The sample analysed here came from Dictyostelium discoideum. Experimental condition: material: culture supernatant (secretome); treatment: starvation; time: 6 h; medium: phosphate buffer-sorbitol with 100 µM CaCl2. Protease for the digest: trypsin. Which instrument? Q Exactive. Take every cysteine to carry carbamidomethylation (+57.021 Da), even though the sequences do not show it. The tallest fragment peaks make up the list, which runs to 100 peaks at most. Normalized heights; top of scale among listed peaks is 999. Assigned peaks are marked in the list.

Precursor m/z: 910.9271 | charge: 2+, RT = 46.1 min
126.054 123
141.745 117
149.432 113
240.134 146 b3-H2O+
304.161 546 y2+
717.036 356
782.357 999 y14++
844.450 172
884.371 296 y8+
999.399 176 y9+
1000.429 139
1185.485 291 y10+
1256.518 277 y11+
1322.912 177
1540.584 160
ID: GSLPPLAWDGSSAYDER - 0.90
PTMs: none
Chemical formula: C80H117N21O28
Theoretical neutral mass: 1819.8377 Da
Explained intensity: 67%
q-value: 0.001
Source protein: Kelch repeat-containing protein (DDB_G0275911, Q552S8)
Location: 42-58
Organism: Dictyostelium discoideum
Measured neutral mass: 1819.840 Da